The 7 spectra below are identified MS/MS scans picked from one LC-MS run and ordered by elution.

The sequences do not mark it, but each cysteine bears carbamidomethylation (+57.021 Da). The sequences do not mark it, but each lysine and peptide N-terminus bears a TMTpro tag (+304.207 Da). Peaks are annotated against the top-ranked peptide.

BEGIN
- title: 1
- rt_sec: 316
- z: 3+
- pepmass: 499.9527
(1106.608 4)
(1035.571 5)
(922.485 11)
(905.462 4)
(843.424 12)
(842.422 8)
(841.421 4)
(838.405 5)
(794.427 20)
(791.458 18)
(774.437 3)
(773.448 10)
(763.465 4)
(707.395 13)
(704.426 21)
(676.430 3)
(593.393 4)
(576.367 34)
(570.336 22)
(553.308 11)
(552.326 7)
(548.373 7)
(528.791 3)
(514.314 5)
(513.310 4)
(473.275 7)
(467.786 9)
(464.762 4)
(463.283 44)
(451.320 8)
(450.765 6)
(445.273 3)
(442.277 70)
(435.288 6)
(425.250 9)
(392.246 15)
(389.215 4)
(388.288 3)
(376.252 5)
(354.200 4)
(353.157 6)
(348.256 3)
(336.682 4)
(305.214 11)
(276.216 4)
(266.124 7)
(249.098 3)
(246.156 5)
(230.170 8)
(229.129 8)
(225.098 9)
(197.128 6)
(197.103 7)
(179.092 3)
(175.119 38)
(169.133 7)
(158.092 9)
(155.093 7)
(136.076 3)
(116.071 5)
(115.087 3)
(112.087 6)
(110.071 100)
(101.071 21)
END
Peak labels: {"175.119": "y1", "246.156": "y2", "442.277": "y4", "570.336": "y5", "707.395": "y6", "354.200": "y6++", "794.427": "y7", "922.485": "y8", "1035.571": "y9", "1106.608": "y10", "392.246": "b1", "463.283": "b2", "576.367": "b3", "704.426": "b4", "791.458": "b5", "464.762": "b6++", "528.791": "b7++", "158.092": "y1-NH3", "229.129": "y2-NH3", "425.250": "y4-NH3", "553.308": "y5-NH3", "905.462": "y8-NH3", "445.273": "b2-H2O", "773.448": "b5-H2O", "774.437": "b5-NH3", "435.288": "a2", "548.373": "a3", "676.430": "a4", "763.465": "a5", "169.133": "internal PV-CO", "197.103": "internal SH-CO", "197.128": "internal PV", "225.098": "internal SH", "266.124": "internal HQ", "353.157": "internal QSH", "101.071": "imm(Q)", "110.071": "imm(H)", "112.087": "imm(R-NH3)", "305.214": "intact tag"}
Proposed sequence: SALQSHQPVAR (0.99)

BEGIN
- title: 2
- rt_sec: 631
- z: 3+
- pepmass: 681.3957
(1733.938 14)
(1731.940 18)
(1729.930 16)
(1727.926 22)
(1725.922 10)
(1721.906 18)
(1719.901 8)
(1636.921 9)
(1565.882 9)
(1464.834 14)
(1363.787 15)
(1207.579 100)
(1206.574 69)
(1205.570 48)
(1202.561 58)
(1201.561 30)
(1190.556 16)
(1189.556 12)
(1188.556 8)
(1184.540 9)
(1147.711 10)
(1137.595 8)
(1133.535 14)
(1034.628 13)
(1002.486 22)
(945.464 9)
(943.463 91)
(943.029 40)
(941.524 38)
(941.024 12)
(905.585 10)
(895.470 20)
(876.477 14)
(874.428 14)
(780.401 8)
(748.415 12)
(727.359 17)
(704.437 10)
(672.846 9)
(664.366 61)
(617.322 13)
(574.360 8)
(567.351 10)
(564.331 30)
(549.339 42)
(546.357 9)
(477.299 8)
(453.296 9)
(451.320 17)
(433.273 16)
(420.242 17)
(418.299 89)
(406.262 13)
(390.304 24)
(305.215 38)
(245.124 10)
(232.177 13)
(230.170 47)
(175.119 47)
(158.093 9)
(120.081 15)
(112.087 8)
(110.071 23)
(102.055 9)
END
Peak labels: {"175.119": "y1", "905.585": "y5", "453.296": "y5++", "1034.628": "y6", "1147.711": "y7", "574.360": "y7++", "1363.787": "y9", "1464.834": "y10", "1565.882": "y11", "1636.921": "y12", "406.262": "b1", "477.299": "b2", "895.470": "b6", "1137.595": "b8", "158.093": "y1-NH3", "704.437": "y3-NH3", "748.415": "b5-H2O", "102.055": "imm(E)", "112.087": "imm(R-NH3)", "305.215": "intact tag"}
Proposed sequence: TATTSELEAINKR (0.99)

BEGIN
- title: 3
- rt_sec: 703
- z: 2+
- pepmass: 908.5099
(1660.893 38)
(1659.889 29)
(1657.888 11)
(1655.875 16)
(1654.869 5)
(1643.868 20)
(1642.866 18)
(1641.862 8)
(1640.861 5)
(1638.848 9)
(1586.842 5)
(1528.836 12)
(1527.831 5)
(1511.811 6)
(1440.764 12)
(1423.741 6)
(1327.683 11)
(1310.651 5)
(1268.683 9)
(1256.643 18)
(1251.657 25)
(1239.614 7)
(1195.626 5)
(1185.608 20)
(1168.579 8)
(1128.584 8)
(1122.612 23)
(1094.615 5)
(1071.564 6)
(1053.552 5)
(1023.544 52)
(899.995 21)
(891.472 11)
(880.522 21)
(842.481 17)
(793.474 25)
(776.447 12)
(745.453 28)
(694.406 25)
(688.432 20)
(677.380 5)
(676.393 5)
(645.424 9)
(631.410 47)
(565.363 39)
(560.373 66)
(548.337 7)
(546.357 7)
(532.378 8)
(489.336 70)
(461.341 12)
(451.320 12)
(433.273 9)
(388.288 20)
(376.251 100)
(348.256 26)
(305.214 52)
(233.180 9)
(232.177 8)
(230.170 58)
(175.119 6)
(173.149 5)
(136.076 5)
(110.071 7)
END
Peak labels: {"565.363": "y2", "694.406": "y3", "793.474": "y4", "1071.564": "y6", "1128.584": "y7", "1185.608": "y8", "1256.643": "y9", "1327.683": "y10", "1440.764": "y11", "376.251": "b1", "489.336": "b2", "560.373": "b3", "631.410": "b4", "688.432": "b5", "745.453": "b6", "1023.544": "b8", "1122.612": "b9", "1251.657": "b10", "842.481": "b11++", "548.337": "y2-NH3", "676.393": "y3-H2O", "677.380": "y3-NH3", "776.447": "y4-NH3", "891.472": "y5-NH3", "1053.552": "y6-H2O", "1168.579": "y8-NH3", "1239.614": "y9-NH3", "1310.651": "y10-NH3", "1423.741": "y11-NH3", "348.256": "a1", "461.341": "a2", "532.378": "a3", "1094.615": "a9", "899.995": "p-NH3++", "136.076": "imm(Y)", "305.214": "intact tag"}
Proposed sequence: ALAAGGYDVEKN (0.99)

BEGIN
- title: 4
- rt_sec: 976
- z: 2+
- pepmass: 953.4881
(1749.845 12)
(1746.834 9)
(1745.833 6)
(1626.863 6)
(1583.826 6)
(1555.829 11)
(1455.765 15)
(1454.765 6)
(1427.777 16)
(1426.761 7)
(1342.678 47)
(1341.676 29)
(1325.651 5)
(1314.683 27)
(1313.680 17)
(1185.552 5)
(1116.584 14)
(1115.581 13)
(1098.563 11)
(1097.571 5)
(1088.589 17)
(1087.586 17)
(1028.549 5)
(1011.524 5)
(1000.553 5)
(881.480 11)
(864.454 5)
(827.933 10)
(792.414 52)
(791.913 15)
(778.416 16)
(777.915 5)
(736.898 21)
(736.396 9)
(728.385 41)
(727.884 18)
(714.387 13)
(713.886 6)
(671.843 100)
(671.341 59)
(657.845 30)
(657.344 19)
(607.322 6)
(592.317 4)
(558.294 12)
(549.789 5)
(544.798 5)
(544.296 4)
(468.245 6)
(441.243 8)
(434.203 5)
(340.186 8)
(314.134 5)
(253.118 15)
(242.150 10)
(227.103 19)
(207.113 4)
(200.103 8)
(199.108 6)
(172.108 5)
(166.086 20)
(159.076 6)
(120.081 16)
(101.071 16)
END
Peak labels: {"166.086": "y1", "253.118": "y2", "881.480": "b5", "1028.549": "b6", "1115.581": "b7", "558.294": "b7++", "1341.676": "b9", "671.341": "b9++", "1454.765": "b10", "727.884": "b10++", "791.913": "b11++", "434.203": "y4-H2O", "864.454": "b5-NH3", "1011.524": "b6-NH3", "1097.571": "b7-H2O", "1098.563": "b7-NH3", "1000.553": "a6", "1087.586": "a7", "1313.680": "a9", "1426.761": "a10", "314.134": "internal SPE", "340.186": "internal PEL", "468.245": "internal PELQ", "101.071": "imm(Q)", "120.081": "imm(F)", "1088.589": "a7 M+1", "1116.584": "b7 M+1", "1314.683": "a9 M+1", "1342.678": "b9 M+1"}
Proposed sequence: RFGSEFSPELQASF (0.99)

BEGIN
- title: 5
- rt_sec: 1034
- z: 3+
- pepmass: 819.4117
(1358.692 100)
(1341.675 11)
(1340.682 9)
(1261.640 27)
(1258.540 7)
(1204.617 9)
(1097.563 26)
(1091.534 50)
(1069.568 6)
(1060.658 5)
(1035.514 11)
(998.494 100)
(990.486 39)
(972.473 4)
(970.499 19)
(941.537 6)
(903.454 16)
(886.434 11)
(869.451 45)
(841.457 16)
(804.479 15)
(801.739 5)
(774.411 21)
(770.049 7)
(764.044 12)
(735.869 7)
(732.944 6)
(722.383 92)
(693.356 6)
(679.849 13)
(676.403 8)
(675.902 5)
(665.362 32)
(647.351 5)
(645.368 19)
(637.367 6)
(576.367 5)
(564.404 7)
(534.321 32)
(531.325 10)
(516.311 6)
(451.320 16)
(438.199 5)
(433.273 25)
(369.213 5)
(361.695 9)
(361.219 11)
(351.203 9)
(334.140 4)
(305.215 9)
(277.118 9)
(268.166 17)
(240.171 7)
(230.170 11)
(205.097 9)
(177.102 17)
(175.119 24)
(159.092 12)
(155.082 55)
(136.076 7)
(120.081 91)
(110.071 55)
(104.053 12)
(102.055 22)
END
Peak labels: {"175.119": "y1", "361.219": "y3", "531.325": "y5", "645.368": "y6", "774.411": "y7", "903.454": "y8", "990.486": "y9", "1091.534": "y10", "1204.617": "y11", "1261.640": "y12", "1358.692": "y13", "679.849": "y13++", "433.273": "b1", "534.321": "b2", "665.362": "b3", "722.383": "b4", "869.451": "b5", "998.494": "b6", "1097.563": "b7", "886.434": "y8-NH3", "972.473": "y9-H2O", "1340.682": "y13-H2O", "1341.675": "y13-NH3", "516.311": "b2-H2O", "647.351": "b3-H2O", "637.367": "a3", "841.457": "a5", "970.499": "a6", "1069.568": "a7", "155.082": "internal PG", "177.102": "internal GF-CO", "205.097": "internal GF", "268.166": "internal PGL", "277.118": "internal FE", "334.140": "internal GFE", "369.213": "internal PGLT", "102.055": "imm(E)", "104.053": "imm(M)", "120.081": "imm(F)", "305.215": "intact tag"}
Proposed sequence: QTMGFEVPGLTSEENGLSVR at M+1 (0.90)

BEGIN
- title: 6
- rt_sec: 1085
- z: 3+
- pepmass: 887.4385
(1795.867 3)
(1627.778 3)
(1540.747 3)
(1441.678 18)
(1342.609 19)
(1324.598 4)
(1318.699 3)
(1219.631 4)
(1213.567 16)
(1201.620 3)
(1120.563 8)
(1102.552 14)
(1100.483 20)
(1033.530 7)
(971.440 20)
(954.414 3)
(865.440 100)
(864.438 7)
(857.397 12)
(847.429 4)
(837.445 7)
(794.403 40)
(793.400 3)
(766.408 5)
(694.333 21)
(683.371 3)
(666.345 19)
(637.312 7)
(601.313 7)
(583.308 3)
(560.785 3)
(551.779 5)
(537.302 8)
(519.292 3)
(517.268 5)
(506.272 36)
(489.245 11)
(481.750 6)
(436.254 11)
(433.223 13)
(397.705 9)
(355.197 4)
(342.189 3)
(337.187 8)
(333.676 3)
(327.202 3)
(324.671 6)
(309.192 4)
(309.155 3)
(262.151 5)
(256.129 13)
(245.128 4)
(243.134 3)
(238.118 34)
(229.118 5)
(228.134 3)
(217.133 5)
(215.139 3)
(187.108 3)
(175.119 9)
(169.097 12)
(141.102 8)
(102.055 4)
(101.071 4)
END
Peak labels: {"175.119": "y1", "262.151": "y2", "506.272": "y4", "637.312": "y5", "694.333": "y6", "857.397": "y7", "971.440": "y8", "1100.483": "y9", "1213.567": "y10", "1342.609": "y11", "1441.678": "y12", "1540.747": "y13", "1627.778": "y14", "1795.867": "y16", "436.254": "b1", "537.302": "b2", "666.345": "b3", "794.403": "b4", "865.440": "b5", "1033.530": "b7", "1120.563": "b8", "1219.631": "b9", "1318.699": "b10", "489.245": "y4-NH3", "954.414": "y8-NH3", "1324.598": "y11-H2O", "519.292": "b2-H2O", "847.429": "b5-H2O", "1102.552": "b8-H2O", "1201.620": "b9-H2O", "766.408": "a4", "837.445": "a5", "141.102": "internal AP-CO", "169.097": "internal AP", "187.108": "internal SV", "215.139": "internal EL-CO", "217.133": "internal PF-CO", "229.118": "internal VE", "238.118": "internal PAS-H2O", "243.134": "internal EL", "245.128": "internal PF", "256.129": "internal PAS", "355.197": "internal PASV", "583.308": "internal PASVVE", "101.071": "imm(Q)", "102.055": "imm(E)"}
Proposed sequence: MTEQAPASVVELENYGMPFSR (0.99)

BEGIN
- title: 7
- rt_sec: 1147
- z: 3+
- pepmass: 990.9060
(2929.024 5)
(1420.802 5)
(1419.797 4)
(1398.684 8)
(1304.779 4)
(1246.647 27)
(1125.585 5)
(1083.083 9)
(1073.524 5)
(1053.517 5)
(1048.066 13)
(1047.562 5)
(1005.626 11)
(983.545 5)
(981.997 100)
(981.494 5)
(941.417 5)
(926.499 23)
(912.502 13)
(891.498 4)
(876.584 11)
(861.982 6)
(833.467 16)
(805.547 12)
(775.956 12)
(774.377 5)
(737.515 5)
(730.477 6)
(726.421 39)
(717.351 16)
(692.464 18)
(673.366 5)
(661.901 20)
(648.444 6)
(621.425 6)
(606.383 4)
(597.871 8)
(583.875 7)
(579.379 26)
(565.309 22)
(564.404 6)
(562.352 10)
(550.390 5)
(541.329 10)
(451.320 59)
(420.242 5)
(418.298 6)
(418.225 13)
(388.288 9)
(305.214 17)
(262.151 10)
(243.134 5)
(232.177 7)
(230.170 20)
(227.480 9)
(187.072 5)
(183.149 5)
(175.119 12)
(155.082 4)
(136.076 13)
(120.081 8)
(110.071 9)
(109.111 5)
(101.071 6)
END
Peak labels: {"451.320": "y1", "579.379": "y2", "692.464": "y3", "805.547": "y4", "876.584": "y5", "1005.626": "y6", "1304.779": "y9", "1419.797": "y10", "737.515": "b1", "541.329": "b4++", "597.871": "b5++", "661.901": "b6++", "726.421": "b7++", "775.956": "b8++", "833.467": "b9++", "861.982": "b10++", "926.499": "b11++", "1047.562": "b13++", "1083.083": "b14++", "562.352": "y2-NH3", "187.072": "internal GE", "243.134": "internal EI", "101.071": "imm(Q)", "305.214": "intact tag", "1048.066": "b13++ M+1", "1420.802": "y10 M+1"}
Proposed sequence: KTENLQEVDGEIEALLQK at M+1 (0.99)

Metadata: The material is from Mus musculus. Experimental condition: material: hematopoietic progenitor cells; extract: total proteome; mixed genotypes: Csnk1a1 wild type, heterozygous floxed, haploinsufficient, E98V mutant; fraction: 28. Proteins were digested with trypsin. How were the spectra acquired? On Orbitrap Exploris 480, using HCD.